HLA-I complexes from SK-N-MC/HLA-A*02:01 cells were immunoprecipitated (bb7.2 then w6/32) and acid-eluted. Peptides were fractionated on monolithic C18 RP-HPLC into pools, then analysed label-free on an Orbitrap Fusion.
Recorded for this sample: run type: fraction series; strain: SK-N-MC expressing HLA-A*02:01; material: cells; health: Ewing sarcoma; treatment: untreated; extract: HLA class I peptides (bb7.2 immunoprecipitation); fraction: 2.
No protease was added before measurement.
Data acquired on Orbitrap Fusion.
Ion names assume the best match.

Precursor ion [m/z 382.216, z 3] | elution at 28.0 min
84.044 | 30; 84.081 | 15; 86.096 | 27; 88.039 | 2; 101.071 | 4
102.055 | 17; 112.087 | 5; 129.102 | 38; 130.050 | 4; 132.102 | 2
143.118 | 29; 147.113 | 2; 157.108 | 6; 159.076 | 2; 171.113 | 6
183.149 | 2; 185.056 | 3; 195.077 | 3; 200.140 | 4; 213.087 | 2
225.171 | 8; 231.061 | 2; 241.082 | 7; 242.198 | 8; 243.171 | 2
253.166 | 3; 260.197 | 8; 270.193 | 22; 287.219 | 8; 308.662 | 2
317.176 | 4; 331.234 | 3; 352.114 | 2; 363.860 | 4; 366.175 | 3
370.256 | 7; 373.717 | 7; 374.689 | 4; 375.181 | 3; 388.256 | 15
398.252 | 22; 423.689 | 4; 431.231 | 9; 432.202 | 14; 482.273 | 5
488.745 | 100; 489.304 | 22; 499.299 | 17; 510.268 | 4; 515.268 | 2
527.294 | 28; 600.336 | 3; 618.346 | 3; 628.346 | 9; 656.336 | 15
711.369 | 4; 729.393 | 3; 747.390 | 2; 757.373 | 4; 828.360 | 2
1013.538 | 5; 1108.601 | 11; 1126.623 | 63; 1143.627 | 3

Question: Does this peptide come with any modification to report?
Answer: No, none to report.

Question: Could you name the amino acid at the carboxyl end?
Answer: The residue is leucine or isoleucine (L/I).

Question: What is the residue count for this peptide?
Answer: It contains 10 residues.

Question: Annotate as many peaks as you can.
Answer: {"132.102": "y1 +I", "260.197": "y2 +K", "331.234": "y3 +A", "388.256": "y4 +G", "489.304": "y5 +T", "618.346": "y6 +E", "747.390": "y7 +E", "270.193": "b2 +RL", "398.252": "b3 +Q", "527.294": "b4 +E", "656.336": "b5 +E", "1013.538": "b9", "243.171": "y2-17", "600.336": "y6-18", "253.166": "b2-17", "510.268": "b4-17", "242.198": "a2", "370.256": "a3", "499.299": "a4", "628.346": "a5", "84.044": "immonium E-18", "84.081": "immonium K-17", "86.096": "immonium L/I", "101.071": "immonium Q", "102.055": "immonium E", "112.087": "immonium R-17"}

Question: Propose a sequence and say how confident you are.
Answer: RLQEETGAKI [very strong, 99%]

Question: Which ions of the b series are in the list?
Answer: b2, b3, b4, b5 and b9.

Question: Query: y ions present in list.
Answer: y1, y2, y3, y4, y5, y6 and y7.

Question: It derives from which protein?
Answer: KH domain-containing, RNA-binding, signal transduction-associated protein 1 (KHDRBS1, Q07666), residues 186 to 195.